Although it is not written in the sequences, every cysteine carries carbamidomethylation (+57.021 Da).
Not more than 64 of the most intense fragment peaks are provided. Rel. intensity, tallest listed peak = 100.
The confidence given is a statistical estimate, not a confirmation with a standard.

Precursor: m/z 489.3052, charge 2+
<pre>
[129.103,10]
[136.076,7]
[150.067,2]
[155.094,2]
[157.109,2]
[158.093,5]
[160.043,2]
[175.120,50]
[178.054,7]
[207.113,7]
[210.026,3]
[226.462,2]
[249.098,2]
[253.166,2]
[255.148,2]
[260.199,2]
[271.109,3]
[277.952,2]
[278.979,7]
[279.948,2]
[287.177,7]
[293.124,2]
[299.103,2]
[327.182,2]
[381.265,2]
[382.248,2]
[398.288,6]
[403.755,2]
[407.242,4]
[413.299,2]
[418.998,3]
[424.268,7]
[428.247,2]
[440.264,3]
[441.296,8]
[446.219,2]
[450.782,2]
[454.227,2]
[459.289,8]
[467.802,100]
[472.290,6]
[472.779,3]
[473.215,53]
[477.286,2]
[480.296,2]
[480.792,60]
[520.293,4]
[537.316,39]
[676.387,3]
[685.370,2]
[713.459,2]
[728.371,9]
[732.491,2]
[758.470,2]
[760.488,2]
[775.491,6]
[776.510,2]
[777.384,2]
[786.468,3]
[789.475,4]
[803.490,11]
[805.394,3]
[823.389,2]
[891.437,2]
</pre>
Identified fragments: 175.12 (y1 +R), 440.26 (y4 +PPA), 537.32 (y5 +P), 403.76 (y7^2+ +LR), 441.30 (b3 +K[+43.0058]LR), 803.49 (b7), 157.11 (y1-H2O), 158.09 (y1-NH3), 520.29 (y5-NH3), 676.39 (y6-NH3), 789.48 (y7-NH3), 424.27 (b3-NH3), 786.47 (b7-NH3), 413.30 (a3), 775.49 (a7), 480.30 (precursor-H2O^2+), 480.79 (precursor-NH3^2+)
Shortlist: {"K[+43.0058]LRPPPAR": "75%", "[+43.0058]-KLRPPPAR": "15%"}
From protein: Insulin-like growth factor-binding protein 2 (IGFBP2, P18065)

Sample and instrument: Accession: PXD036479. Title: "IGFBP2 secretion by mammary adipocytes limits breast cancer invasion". Organism(s): Homo sapiens. The peptides result from digestion with trypsin. The fragmentation method was HCD, and the measurements were made on Q Exactive HF.